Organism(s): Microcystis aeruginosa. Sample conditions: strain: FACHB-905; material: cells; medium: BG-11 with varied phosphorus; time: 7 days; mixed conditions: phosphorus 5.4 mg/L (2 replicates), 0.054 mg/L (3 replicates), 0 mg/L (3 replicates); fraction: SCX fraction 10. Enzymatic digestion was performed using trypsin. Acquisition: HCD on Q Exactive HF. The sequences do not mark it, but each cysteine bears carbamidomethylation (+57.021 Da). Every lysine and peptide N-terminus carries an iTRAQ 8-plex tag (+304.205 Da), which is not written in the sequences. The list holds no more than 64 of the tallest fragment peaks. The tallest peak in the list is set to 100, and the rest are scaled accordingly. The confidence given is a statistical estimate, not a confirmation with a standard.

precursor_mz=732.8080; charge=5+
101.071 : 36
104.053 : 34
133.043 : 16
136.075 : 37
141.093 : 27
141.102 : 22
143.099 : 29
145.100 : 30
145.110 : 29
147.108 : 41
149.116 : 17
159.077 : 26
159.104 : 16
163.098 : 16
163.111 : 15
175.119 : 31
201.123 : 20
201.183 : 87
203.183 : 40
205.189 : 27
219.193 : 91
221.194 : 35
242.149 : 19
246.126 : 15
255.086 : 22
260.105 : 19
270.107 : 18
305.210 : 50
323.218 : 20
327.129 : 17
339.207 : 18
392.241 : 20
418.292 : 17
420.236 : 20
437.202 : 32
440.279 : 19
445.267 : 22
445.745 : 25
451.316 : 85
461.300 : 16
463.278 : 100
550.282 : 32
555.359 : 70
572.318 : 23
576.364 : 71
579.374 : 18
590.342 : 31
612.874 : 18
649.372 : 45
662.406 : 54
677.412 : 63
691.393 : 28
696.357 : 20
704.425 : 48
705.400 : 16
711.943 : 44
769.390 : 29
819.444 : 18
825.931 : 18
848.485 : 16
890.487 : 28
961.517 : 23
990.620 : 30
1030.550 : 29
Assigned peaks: 451.316 (y1) | 677.412 (y3) | 339.207 (y3++) | 555.359 (y4++) | 612.874 (y5++) | 662.406 (y6++) | 711.943 (y7++) | 848.485 (y9++) | 392.241 (b1) | 463.278 (b2) | 576.364 (b3) | 704.425 (b4) | 819.444 (b5) | 890.487 (b6) | 961.517 (b7) | 445.267 (b2-H2O) | 1030.550 (b8-H2O) | 242.149 (IAG internal) | 260.105 (AGM internal) | 101.071 (imm(Q)) | 104.053 (imm(M)) | 133.043 (imm(C(cam))) | 305.210 (intact tag)
Top candidate: SALQN[Deamidated]AASIAGMVLTTECIVVDKPEK isolated at M+1
Conf.: favoured
Other candidates: SALQ[Deamidated]NAASIAGMVLTTECIVVDKPEK isolated at M+1 (outside chance)
From protein: Chaperonin GroEL (groEL1, B0JUI2)
Neutral mass: 3659.004 Da (M+1 peak)